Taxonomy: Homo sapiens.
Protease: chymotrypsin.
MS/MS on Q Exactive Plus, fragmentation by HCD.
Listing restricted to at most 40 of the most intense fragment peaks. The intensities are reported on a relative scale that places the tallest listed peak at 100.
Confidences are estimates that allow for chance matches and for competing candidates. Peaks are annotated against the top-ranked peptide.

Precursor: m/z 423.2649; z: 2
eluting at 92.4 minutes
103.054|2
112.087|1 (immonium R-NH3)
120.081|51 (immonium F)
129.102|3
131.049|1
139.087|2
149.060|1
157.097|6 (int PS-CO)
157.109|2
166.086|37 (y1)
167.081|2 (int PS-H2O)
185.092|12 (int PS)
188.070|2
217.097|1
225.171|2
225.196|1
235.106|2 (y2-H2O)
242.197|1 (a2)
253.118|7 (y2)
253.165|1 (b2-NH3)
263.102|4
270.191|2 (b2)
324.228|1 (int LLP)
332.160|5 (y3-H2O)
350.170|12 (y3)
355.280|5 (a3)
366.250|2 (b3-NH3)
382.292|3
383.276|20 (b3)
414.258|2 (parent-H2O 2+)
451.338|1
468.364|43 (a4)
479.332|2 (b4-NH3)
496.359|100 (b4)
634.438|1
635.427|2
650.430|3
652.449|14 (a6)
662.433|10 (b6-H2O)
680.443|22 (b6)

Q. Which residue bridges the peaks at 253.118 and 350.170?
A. The spacing of 97.052 matches proline (P), whose residue mass is 97.053.

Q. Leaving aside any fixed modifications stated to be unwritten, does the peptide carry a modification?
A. No modification to report.

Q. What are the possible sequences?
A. RILLPSF, confident, 99%

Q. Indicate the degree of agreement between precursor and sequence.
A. A theoretical m/z of 423.2658 puts the error at -2.2 ppm.

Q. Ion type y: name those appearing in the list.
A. y1, y2 and y3.

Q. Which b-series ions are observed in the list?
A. b2, b3, b4 and b6.

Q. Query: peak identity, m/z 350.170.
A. The annotation at m/z 350.170 is y3, which stands for the last 3 residues (PSF), charge 1+.